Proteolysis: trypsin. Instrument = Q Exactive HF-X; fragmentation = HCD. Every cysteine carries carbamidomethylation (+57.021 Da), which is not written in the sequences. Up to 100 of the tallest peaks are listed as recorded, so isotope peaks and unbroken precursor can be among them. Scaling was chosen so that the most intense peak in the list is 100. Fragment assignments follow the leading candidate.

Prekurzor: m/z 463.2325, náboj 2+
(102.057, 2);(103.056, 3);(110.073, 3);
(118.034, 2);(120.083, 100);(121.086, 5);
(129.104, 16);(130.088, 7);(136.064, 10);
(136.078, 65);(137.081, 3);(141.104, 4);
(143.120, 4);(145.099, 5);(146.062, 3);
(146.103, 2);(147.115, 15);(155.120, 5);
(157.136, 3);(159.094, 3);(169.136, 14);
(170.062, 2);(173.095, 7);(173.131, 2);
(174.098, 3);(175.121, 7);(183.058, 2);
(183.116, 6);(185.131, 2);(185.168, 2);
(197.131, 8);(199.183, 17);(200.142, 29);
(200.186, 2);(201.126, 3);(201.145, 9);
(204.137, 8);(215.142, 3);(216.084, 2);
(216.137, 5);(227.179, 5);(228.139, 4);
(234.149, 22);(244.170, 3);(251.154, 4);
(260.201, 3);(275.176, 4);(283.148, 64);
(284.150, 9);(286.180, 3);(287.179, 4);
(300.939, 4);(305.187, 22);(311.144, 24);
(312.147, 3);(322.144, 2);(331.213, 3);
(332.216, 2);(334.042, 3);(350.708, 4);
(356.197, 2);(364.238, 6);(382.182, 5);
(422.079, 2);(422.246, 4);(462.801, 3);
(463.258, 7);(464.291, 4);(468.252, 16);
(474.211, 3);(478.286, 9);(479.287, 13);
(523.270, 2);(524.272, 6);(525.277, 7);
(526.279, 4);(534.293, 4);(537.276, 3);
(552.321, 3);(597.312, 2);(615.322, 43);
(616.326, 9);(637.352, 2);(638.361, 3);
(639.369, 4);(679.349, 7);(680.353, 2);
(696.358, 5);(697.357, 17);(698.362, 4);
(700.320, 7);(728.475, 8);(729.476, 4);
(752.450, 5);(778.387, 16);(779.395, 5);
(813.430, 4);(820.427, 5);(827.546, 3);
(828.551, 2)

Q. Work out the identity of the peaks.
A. 147.12 y1, 234.15 y2, 305.19 y3, 468.25 y4, 615.32 y5, 778.39 y6, 311.14 b2, 129.10 y1-H2O, 130.09 y1-NH3, 216.14 y2-H2O, 287.18 y3-H2O, 597.31 y5-H2O, 283.15 a2, 322.14 internal YAS, 382.18 internal FYA, 474.21 internal YFY, 120.08 imm(F), 136.08 imm(Y), 121.09 imm(F) isotope, 137.08 imm(Y) isotope, 284.15 a2 isotope, 312.15 b2 isotope, 616.33 y5 isotope, 779.40 y6 isotope

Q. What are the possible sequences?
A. FYFYASK (confidence 99%)